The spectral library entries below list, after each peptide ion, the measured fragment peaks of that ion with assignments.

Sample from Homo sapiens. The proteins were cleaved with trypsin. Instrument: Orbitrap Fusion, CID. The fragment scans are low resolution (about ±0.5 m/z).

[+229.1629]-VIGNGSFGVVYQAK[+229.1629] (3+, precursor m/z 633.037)
"230.1","3"
"292.1","4"
"349.8","8"
"369.9","12" y4++
"376.2","51" y1
"377.2","11" y1 isotope
"391.1","3"
"419.4","4" y5++
"447.2","42" y2
"448.2","12" y2 isotope
"481.3","4"
"488.3","9"
"489.3","5"
"497.2","17" y7++
"498.1","4"
"530.9","33" b9++
"531.8","5"
"555.2","3"
"571.8","7"
"575.3","17" y3
"576.3","7" y3 isotope
"580.2","28" b10++
"580.9","48"
"598.5","5"
"621.3","11"
"627.4","27" precursor-H2O+++
"653.3","4"
"662.2","37" b11++
"663.0","4"
"673.1","3"
"705.6","5"
"711.5","3"
"719.4","7" y12-H2O++
"726.2","20" b12++
"729.5","4"
"734.1","20"
"738.3","20" y4
"739.4","10"
"757.1","8"
"761.3","22" b13++
"762.0","100"
"768.5","5"
"818.3","4"
"837.4","7" y5
"838.4","6"
"905.4","17"
"906.4","3"
"923.5","4"
"941.1","5"
"1008.2","15"
"1022.9","4"
"1060.5","9" b9
"1061.5","11"
"1085.5","5"
"1091.6","4"
"1108.7","4"
"1110.6","5"
"1159.6","8" b10
"1160.6","12"
"1176.2","6"
"1193.0","3"
"1200.7","7"
"1410.9","9"
"1567.9","5"
Chance of being right: 0.99

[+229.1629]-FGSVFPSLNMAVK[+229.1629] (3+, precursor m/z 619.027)
"376.2","68" y1
"377.2","9"
"433.2","12" b6++
"473.2","6"
"475.3","41" y2
"476.3","6"
"484.8","5"
"504.3","7"
"516.1","5"
"521.3","6" b3
"523.9","14" b8-H2O++
"528.3","5" y3-H2O
"544.7","9" y8++
"546.3","33" y3
"547.3","6" y3 isotope
"581.5","7"
"583.3","6"
"586.9","10"
"589.7","14" b9++
"590.6","7"
"592.5","7"
"597.3","9"
"598.4","9"
"601.3","20"
"603.4","8"
"604.6","13"
"607.0","19"
"607.8","9"
"609.8","21"
"610.4","21"
"611.2","5"
"613.0","29" precursor-H2O+++
"614.4","6"
"624.8","7"
"630.2","6"
"655.4","88" b10++
"656.3","7"
"661.8","8"
"671.0","6"
"676.5","5"
"677.4","10" y4
"680.0","5"
"682.3","6"
"684.6","7"
"691.0","100" b11++
"692.3","6"
"700.7","5"
"708.0","5"
"711.6","11" y11++
"712.2","13"
"713.3","6"
"715.3","7"
"731.7","7"
"739.6","7"
"740.5","81" b12++
"741.4","9"
"751.0","5"
"765.2","6"
"767.3","21" b5
"768.4","8" b5 isotope
"774.2","5"
"788.6","10"
"791.5","6" y5
"835.8","12"
Chance of being right: 0.99

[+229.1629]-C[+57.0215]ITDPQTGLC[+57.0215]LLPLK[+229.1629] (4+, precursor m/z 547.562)
"293.7","99" y3++
"350.1","4"
"375.3","3"
"376.2","27" y1
"377.3","5" y1 isotope
"385.7","3"
"442.2","10"
"473.0","6"
"484.3","4"
"485.5","4"
"487.0","8" y6++
"489.4","10" y2
"490.3","13"
"491.1","7"
"497.1","4"
"499.9","4"
"518.3","4"
"519.4","12"
"520.3","3"
"523.2","25" b7++
"524.3","4"
"525.8","5"
"527.1","3"
"528.7","81"
"529.4","14"
"530.6","4"
"532.9","4"
"533.9","4"
"534.7","78"
"535.5","7"
"538.5","21"
"541.4","8"
"557.2","5"
"559.0","4"
"560.8","6"
"566.9","4"
"571.6","11" y8++
"572.4","5"
"574.9","4"
"576.6","5"
"585.3","6"
"586.4","100" y3
"587.3","20" y3 isotope
"598.5","10"
"599.5","3"
"603.3","4"
"604.4","8" b3
"605.1","5"
"622.4","13" y9++
"632.9","19"
"658.4","3"
"688.4","5"
"699.5","8" y4
"719.3","25" b4
"720.3","3" b4 isotope
"735.1","3" y11++
"735.8","16" b11-H2O++
"736.4","9"
"745.0","34" b11++
"792.5","49" y12++
"801.4","53" b12++
"802.3","3"
"853.4","5"
"944.3","4" b6
Chance of being right: 0.99